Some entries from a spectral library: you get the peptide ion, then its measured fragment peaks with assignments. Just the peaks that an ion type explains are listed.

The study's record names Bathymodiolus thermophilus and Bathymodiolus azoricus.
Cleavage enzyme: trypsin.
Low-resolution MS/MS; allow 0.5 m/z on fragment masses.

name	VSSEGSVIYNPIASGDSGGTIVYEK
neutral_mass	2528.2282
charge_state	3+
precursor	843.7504
peak_mz,height,ion
439.27,39,y3
538.33,37,y4
607.15,13,y12^2+
623.79,19,b12^2+
628.30,31,b7-H2O
646.35,34,b7
651.43,14,y5
741.36,15,b8-H2O
747.57,43,y15^2+
752.36,13,y6
759.29,36,b8
760.44,16,b8 13C
804.70,72,y16^2+
809.47,29,y7
832.58,42,b17^2+
866.46,35,y8
867.54,12,y8 13C
885.82,40,y17^2+
904.47,14,b9-H2O
922.46,27,b9
939.91,14,b20^2+
942.71,100,y18^2+
953.52,23,y9
954.49,13,y9 13C
987.72,50,b21-H2O^2+
1036.50,34,b10
1037.57,28,b10 13C
1046.18,91,b22^2+
1068.50,17,y10
1125.53,22,y11
1126.48,14,y11 13C
1127.66,19,b23^2+
1128.67,30,y22^2+
1192.29,12,b24^2+
1212.63,22,y12
1283.64,17,y13
1317.70,13,b13
Est. probability: 99%

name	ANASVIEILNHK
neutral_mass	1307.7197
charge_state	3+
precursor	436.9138
peak_mz,height,ion
169.02,5,b2-NH3
186.09,8,b2
257.18,5,b3
327.27,11,b4-NH3
483.53,54,y8^2+
511.41,2,y4
526.97,31,y9^2+
562.51,100,y10^2+
619.62,25,y11^2+
685.52,2,b7
Est. probability: 99%

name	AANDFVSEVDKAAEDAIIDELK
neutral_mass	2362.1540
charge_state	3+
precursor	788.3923
peak_mz,height,ion
504.36,29,y4
505.34,10,y4 13C
519.30,11,b5
617.46,73,y5
624.55,18,b12^2+
658.54,8,y12^2+
659.99,32,b13^2+
716.18,15,y13^2+
724.52,33,b14^2+
730.48,55,y6
731.57,21,y6 13C
765.46,18,y14^2+
801.66,28,y7
802.59,11,y7 13C
817.64,60,b16^2+
834.47,8,b8
873.78,100,y16^2+
916.57,52,y8
917.56,29,y8 13C
923.20,85,y17^2+
930.74,50,b18^2+
988.29,18,b19^2+
996.80,40,y18^2+
1045.60,43,y9
1046.60,21,y9 13C
1054.37,30,y19^2+
1109.22,32,b21^2+
1111.35,47,y20^2+
1116.58,18,y10
1247.70,11,b12
Est. probability: 99%